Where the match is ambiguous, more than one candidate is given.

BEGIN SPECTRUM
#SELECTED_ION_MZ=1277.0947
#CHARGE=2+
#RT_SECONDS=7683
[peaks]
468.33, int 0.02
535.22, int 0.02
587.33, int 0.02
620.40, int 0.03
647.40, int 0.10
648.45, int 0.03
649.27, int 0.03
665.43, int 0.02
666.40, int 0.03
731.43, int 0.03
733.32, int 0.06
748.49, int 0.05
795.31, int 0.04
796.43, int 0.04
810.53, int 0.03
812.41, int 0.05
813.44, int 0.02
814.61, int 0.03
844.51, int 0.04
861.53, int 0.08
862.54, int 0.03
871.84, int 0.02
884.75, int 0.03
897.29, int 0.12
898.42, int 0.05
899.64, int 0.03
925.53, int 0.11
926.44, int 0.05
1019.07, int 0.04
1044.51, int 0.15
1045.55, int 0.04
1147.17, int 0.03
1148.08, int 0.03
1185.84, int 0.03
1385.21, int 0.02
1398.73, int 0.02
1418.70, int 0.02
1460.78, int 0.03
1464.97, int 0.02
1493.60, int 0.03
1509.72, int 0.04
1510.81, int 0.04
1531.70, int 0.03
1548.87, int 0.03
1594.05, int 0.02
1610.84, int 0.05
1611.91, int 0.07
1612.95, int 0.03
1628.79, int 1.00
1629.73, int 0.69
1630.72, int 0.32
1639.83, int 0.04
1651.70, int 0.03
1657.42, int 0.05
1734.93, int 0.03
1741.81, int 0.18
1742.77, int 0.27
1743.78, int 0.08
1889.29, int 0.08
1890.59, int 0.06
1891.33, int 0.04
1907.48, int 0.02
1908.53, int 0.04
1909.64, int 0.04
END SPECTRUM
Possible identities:
- M[Oxidation]LQEFFLPNC[Carbamidomethyl]NVFSYGQVESK (90%)
Mods: oxidation on M1 and carbamidomethylation on C10 | Mass error: +1.3 ppm | Share of listed intensity explained: 59% | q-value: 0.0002 | Organism: Bdellovibrio bacteriovorus | Order not fixed by the main ion series: M1-L2, Q3-F5, N9-V12, F13-S14, G16-K21
Annotated peaks: 647.40 -> y6, 810.53 -> y7, 1044.51 -> y9, 1531.70 -> y13, 1628.79 -> y14, 1741.81 -> y15, 1147.17 -> y19(2+), 665.43 -> b5, 812.41 -> b6, 925.53 -> b7, 1509.72 -> b12, 1743.78 -> b14, 1610.84 -> y14-H2O, 795.31 -> b6-NH3, 1639.83 -> b13-NH3, 897.29 -> y8 or a7, 813.44 -> b6 13C, 926.44 -> b7 13C, 1045.55 -> y9 13C, 1510.81 -> b12 13C, 1629.73 -> y14 13C

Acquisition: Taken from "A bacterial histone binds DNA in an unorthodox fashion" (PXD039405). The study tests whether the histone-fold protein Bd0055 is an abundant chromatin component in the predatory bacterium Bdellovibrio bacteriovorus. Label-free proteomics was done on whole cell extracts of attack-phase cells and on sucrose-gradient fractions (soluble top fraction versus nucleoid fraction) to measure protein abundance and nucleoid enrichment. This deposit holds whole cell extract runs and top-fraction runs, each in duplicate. Conditions of this sample: organism: Bdellovibrio bacteriovorus; material: cells; extract: sucrose gradient top fraction (soluble cytosolic proteins); method: LTQ Orbitrap Velos, CID, 120 min stepped gradient. The proteins were cleaved with trypsin. The spectra were recorded with CID fragmentation. Fragment m/z values are accurate only to about 0.5.